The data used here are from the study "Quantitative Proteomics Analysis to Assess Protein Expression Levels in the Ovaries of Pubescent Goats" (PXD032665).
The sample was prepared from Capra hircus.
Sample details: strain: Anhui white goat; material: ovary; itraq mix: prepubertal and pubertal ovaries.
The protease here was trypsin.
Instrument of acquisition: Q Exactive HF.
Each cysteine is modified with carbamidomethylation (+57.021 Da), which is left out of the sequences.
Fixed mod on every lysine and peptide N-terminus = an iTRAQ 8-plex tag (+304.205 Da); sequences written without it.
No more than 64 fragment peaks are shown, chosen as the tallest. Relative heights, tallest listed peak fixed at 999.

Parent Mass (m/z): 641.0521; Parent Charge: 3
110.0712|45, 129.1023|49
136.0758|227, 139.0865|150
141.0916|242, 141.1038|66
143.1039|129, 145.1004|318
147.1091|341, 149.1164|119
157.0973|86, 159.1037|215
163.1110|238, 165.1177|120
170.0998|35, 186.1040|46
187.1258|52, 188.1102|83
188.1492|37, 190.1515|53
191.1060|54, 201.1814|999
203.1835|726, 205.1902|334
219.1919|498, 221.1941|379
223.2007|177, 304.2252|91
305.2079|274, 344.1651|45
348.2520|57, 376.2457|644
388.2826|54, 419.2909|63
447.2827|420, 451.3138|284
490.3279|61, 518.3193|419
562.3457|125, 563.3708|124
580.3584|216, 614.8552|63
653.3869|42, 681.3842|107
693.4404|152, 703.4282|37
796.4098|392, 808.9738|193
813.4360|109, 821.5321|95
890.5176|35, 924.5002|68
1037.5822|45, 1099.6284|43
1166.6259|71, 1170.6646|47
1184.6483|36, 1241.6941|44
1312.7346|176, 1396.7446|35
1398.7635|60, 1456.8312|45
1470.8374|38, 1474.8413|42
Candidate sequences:
  AAAYDKLEK [99%]
Calculated mass: 1920.1448 Da; Observed mass: 1920.134 Da; Order not shown by the fragments: none
Assignments:
mz,ion
136.0758,imm(Y)
305.2079,intact tag
348.2520,a1
376.2457,b1
419.2909,a2
447.2827,b2
451.3138,y1
490.3279,a3
518.3193,b3
562.3457,y2-H2O
563.3708,y4++
580.3584,y2
614.8552,b6++
653.3869,a4
681.3842,b4
693.4404,y3
796.4098,b5
1470.8374,b8